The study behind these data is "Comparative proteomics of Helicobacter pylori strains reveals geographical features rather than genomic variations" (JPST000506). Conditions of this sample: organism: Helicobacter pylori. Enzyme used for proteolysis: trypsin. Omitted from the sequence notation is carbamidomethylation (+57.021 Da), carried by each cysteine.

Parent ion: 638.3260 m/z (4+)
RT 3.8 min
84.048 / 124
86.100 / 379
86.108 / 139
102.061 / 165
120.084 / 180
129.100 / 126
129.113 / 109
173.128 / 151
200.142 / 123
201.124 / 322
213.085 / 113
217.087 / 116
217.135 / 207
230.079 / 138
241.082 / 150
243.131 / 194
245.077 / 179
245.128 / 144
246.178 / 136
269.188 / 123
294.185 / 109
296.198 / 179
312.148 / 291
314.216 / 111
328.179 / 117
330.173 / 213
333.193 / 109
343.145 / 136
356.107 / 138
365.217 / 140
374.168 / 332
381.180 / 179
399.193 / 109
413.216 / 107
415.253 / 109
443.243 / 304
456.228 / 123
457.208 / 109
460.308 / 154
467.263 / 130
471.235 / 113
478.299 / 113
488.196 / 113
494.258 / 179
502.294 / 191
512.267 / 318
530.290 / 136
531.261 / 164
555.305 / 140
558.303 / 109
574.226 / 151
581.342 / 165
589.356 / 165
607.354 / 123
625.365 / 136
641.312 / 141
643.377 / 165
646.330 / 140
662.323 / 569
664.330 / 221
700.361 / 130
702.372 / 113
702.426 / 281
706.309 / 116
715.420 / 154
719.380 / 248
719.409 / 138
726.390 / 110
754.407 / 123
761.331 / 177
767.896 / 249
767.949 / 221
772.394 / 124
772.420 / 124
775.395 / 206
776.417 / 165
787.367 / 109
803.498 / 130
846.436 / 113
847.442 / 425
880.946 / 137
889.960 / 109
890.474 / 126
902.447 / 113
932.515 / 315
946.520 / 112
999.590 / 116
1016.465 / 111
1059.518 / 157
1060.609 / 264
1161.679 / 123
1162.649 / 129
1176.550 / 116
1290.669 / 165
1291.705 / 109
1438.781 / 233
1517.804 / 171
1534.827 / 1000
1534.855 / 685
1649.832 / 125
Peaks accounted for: 246.18 y2, 460.31 y4, 589.36 y5, 702.43 y6, 803.50 y7, 932.52 y8, 1060.61 y9, 1161.68 y10, 581.34 y10²⁺, 719.41 y12²⁺, 1534.83 y13, 1649.83 y14, 889.96 y15²⁺, 201.12 b2, 443.24 b4, 530.29 b5, 643.38 b6, 772.42 b7, 1016.47 b9, 129.10 y1-H2O, 1517.80 y13-NH3, 880.95 y15-H2O²⁺, 296.20 b3-H2O, 512.27 b5-H2O, 625.37 b6-H2O, 754.41 b7-H2O, 173.13 a2, 415.25 a4, 374.17 int(PFE), 120.08 imm(F)
Sequence: LSLESLEEDPFETKETLETLVK [0.99]
Mods: none
Chemical formula: C113H184N24O42
Calculated mass: 2549.3000 Da
Precursor error: -9.8 ppm
Explained intensity: 35%
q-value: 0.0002
Protein match: Bifunctional enzyme IspD/IspF (ispDF, A0AAE7PEU7)
Location: 13-34
Measured neutral mass: 2549.275 Da
Order taken from the database: L1-S2, L3-E4, F11-E12, T19-L20, V21-K22